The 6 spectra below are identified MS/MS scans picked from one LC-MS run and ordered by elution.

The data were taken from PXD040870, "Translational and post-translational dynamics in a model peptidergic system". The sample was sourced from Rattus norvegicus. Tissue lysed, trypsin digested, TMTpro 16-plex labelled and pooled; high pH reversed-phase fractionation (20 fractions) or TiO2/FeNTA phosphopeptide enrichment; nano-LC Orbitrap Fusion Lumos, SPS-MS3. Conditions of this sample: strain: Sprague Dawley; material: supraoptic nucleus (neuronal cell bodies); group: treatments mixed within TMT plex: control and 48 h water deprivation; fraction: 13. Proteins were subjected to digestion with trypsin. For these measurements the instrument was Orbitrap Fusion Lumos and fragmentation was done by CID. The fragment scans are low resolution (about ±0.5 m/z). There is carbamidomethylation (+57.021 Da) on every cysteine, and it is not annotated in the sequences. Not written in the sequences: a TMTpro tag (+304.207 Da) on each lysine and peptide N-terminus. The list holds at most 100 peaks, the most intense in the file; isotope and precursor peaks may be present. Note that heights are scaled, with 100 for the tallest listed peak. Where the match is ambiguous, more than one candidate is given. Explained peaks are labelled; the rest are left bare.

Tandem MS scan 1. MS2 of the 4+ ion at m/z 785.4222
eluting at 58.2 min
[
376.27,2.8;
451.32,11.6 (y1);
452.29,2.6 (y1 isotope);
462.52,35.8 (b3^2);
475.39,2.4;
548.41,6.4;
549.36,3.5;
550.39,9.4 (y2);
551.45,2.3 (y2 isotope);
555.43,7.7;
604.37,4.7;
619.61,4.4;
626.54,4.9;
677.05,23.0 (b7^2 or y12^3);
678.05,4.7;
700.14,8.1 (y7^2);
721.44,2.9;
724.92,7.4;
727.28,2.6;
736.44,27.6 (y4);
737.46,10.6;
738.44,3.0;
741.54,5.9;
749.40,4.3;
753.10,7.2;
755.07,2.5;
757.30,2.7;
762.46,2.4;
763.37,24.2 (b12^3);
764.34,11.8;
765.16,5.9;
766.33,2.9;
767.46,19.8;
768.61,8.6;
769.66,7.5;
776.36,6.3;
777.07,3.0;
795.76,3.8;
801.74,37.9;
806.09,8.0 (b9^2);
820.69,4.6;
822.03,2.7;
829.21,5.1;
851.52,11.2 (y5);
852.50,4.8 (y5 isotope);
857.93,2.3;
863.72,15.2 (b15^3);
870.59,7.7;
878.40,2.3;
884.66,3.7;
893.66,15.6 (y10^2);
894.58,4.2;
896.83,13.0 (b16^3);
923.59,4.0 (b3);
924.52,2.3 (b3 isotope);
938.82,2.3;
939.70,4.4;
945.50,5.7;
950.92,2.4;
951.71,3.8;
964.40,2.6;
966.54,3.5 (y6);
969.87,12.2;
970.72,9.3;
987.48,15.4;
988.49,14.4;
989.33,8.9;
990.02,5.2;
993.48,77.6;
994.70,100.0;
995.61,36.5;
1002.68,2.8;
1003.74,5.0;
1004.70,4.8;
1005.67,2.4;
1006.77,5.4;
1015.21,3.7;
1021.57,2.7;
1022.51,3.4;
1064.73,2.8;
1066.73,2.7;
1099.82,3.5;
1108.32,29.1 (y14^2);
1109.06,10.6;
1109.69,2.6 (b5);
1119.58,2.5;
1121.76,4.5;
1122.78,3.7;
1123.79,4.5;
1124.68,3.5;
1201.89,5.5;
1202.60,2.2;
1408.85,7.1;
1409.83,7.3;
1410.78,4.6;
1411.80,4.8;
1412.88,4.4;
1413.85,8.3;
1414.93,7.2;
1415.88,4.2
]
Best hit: KADGEQDEEEKDDGEVK via the M+1 peak, very strong
Calculated monoisotopic mass: 3136.6518 Da
Cleavages seen: 10 of 16
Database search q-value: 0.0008

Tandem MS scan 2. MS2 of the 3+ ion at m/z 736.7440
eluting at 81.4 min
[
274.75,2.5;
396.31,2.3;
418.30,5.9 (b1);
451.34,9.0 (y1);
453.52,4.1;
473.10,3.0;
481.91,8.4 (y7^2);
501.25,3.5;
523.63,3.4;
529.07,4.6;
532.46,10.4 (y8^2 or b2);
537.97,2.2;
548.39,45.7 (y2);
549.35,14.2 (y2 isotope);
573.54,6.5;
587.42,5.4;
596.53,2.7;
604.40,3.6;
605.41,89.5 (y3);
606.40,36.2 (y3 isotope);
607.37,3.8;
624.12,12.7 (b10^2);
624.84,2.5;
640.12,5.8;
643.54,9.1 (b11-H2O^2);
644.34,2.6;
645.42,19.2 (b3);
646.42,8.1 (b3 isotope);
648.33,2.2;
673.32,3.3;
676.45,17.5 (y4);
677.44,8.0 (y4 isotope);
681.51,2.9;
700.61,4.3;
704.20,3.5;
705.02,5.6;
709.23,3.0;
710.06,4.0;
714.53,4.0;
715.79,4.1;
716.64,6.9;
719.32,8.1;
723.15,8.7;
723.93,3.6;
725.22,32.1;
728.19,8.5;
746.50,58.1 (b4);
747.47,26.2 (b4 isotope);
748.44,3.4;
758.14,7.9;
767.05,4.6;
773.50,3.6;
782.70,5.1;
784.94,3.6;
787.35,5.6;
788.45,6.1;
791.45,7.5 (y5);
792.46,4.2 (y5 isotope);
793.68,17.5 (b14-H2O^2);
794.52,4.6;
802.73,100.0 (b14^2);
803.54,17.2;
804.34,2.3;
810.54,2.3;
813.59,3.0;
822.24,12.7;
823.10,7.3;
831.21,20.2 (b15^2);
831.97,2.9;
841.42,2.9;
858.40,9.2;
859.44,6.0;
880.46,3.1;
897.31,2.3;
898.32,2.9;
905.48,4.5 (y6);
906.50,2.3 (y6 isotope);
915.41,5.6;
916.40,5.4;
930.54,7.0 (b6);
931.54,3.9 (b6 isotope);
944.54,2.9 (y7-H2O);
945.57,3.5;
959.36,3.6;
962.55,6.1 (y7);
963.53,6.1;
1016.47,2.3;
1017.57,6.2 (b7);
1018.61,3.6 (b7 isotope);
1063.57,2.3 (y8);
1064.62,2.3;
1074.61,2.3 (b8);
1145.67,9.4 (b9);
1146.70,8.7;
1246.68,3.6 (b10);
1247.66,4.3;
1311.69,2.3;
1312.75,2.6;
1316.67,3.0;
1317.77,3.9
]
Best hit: LNITPSSGATGNN(+0.98)AGPK, strong
Calculated monoisotopic mass: 2207.2043 Da
Cleavages seen: 14 of 16
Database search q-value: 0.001

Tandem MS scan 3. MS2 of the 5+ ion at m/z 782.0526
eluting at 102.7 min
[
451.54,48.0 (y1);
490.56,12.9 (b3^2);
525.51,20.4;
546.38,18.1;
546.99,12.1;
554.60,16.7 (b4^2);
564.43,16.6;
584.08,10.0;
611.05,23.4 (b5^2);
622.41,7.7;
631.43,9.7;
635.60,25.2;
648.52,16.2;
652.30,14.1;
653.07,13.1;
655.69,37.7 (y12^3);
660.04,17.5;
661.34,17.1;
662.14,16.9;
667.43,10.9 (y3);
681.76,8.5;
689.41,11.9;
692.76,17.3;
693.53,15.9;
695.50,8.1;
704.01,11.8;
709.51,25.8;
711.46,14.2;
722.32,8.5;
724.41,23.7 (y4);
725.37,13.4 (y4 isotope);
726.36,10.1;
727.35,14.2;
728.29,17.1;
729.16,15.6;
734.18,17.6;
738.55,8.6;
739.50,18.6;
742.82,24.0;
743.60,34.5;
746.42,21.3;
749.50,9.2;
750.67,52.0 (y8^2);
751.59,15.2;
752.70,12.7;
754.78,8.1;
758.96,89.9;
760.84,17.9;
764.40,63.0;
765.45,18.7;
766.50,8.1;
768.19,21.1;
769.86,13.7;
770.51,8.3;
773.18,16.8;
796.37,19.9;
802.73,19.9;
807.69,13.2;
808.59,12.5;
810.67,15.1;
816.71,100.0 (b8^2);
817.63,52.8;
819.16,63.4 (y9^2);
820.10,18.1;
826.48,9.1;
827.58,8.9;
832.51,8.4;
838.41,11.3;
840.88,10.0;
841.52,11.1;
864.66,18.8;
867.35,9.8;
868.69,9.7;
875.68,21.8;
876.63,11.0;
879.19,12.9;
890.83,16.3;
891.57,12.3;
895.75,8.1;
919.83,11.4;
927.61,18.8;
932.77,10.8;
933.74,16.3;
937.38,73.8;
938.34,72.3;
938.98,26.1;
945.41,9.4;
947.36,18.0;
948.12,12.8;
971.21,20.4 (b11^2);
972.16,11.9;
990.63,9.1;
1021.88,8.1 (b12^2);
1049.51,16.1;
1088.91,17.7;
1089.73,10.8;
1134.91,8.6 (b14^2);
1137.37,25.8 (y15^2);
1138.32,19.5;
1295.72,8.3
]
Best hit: LKEQLTYFPPDTLLHDDKLGSEK via the M+2 peak, very strong
Calculated monoisotopic mass: 3903.2140 Da
Cleavages seen: 11 of 22
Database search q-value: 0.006

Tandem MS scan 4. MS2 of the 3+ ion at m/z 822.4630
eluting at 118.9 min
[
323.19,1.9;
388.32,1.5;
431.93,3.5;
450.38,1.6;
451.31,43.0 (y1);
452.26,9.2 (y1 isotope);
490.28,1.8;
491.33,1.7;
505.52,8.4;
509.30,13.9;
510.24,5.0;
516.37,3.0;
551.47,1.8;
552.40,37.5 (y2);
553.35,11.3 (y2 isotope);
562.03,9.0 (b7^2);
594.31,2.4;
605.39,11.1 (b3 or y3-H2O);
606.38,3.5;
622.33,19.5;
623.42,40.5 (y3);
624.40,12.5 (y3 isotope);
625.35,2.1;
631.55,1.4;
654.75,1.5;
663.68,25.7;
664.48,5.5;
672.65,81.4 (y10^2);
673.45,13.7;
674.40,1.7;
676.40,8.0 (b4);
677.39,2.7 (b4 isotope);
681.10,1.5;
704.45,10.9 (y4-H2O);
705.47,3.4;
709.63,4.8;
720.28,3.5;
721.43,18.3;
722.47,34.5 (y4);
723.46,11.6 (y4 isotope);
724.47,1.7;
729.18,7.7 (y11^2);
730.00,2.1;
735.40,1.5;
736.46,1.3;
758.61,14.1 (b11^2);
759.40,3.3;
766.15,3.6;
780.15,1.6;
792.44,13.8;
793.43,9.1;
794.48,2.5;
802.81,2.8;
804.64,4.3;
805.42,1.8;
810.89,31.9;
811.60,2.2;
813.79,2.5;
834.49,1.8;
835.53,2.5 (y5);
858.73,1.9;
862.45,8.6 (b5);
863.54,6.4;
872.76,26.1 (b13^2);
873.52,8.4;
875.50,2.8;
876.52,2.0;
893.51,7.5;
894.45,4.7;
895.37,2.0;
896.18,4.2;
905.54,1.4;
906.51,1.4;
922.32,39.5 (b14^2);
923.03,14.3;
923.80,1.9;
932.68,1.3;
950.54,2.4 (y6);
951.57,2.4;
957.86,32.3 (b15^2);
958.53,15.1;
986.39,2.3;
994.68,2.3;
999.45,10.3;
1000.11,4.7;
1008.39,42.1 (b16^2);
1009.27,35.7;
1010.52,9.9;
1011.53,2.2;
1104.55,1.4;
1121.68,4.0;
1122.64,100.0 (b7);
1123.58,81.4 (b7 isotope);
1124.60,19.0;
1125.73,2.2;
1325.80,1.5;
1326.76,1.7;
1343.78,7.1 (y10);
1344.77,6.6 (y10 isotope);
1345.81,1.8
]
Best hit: GQN(+0.98)AWFLPPQADIVATK, strong; or GQ(+0.98)NAWFLPPQADIVATK, very weak
These differ only in where the modification sits.
Calculated monoisotopic mass: 2464.3611 Da
Cleavages seen: 10 of 16
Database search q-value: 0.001

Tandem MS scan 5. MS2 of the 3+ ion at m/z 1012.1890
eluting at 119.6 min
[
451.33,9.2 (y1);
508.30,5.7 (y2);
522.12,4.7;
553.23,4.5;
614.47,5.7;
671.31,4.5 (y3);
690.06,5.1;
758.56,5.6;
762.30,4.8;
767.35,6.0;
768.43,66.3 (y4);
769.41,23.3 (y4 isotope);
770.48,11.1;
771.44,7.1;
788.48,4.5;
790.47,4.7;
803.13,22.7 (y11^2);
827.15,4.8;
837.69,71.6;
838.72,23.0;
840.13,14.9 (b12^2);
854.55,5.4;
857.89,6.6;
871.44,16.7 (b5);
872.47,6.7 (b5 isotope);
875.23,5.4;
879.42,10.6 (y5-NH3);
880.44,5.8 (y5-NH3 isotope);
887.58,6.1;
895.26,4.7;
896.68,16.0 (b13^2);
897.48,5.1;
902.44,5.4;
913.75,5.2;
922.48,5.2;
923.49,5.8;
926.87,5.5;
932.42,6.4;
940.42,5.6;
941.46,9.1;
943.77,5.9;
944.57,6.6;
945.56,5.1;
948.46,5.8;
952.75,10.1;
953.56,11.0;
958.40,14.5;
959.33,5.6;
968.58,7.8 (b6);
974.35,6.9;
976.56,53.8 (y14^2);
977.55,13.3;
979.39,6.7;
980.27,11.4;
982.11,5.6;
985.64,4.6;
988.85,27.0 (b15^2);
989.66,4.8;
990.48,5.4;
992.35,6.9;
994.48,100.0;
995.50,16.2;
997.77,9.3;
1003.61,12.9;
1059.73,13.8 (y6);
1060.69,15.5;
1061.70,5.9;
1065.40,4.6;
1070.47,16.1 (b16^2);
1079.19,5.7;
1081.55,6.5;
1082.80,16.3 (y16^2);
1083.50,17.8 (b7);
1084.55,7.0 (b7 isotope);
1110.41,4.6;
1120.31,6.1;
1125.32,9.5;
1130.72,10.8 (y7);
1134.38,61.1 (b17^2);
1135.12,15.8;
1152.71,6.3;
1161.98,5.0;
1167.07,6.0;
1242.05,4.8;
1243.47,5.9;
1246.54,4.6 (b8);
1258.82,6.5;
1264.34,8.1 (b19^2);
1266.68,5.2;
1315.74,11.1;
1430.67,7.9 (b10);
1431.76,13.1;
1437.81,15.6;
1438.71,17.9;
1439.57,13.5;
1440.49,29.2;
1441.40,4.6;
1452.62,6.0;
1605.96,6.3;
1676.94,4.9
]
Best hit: TFCGTPDYIAPEIIAYQPYGK with a sodium ion in place of a proton (+21.982 Da); the site is not settled, strong

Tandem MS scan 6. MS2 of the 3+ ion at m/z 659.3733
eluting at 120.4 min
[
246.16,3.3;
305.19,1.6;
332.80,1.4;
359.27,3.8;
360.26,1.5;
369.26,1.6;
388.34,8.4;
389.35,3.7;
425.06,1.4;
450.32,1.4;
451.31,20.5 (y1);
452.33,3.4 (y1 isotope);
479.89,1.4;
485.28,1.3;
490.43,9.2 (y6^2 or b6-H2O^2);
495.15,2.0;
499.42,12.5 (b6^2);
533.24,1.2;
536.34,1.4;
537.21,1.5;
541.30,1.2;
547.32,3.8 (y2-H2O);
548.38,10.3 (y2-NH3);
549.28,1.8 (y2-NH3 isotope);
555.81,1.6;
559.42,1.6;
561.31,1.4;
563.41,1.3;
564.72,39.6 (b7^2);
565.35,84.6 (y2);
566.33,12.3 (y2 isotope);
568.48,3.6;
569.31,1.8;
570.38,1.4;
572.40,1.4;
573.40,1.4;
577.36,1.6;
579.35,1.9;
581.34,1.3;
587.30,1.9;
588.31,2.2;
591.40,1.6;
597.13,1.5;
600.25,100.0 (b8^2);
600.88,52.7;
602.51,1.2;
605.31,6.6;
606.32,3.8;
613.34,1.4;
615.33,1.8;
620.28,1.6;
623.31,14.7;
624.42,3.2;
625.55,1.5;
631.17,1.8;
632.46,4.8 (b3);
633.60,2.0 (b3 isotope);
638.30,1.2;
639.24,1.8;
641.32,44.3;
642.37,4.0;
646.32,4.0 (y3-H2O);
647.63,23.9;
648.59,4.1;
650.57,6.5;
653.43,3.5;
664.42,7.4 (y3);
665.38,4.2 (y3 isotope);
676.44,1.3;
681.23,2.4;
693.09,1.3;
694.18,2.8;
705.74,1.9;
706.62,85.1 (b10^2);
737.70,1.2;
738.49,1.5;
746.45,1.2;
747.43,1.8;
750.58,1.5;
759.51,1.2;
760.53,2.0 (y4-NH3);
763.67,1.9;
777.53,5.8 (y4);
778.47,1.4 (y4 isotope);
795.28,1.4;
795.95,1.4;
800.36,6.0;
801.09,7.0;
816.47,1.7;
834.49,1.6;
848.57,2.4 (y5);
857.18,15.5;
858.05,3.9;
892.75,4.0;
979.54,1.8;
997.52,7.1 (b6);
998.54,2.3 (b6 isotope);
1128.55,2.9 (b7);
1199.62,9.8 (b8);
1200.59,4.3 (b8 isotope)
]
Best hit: N(+0.98)LVDSYMAIVNK, strong
Calculated monoisotopic mass: 1975.0945 Da
Cleavages seen: 7 of 11
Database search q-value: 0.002